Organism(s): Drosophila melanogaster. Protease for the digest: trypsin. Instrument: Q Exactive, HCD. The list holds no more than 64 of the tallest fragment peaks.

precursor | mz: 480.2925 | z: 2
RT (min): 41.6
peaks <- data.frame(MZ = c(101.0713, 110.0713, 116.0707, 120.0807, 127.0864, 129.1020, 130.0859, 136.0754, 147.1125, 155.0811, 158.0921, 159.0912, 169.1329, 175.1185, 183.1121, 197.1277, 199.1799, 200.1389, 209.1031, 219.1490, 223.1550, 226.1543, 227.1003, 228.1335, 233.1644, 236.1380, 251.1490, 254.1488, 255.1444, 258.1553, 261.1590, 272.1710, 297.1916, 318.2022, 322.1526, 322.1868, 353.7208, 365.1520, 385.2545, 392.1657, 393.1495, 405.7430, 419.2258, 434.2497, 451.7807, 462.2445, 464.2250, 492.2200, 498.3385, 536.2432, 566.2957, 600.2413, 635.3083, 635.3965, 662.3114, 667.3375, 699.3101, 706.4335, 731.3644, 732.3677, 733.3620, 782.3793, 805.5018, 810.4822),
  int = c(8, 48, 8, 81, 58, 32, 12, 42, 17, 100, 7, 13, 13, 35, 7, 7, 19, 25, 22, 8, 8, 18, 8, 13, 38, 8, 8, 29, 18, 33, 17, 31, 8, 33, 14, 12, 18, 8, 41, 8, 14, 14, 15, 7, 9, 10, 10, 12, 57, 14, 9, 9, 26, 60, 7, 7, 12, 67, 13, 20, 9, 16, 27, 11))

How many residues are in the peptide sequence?
9 residues in total.

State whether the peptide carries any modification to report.
No, nothing to report.

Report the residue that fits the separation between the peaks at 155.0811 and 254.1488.
Gap 99.0677: valine (V), residue mass 99.0684.

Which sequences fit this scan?
GPVAHILPR (prob. 0.99)

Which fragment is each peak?
immonium H 110.0713
a(2) 127.0864
b(2) 155.0811
y(1)-NH3 158.0921
PV-CO internal 169.1329
y(1) 175.1185
PV internal 197.1277
AH internal 209.1031
HI-CO internal 223.1550
a(3) 226.1543
b(3)-H2O 236.1380
HI internal 251.1490
b(3) 254.1488
y(2)-NH3 255.1444
y(2) 272.1710
y(5)(2+) 318.2022
AHI internal 322.1868
y(6)(2+) 353.7208
y(3) 385.2545
a(5) 434.2497
y(8)(2+) 451.7807
b(5) 462.2445
y(4) 498.3385
y(5) 635.3965
y(6) 706.4335
y(7) 805.5018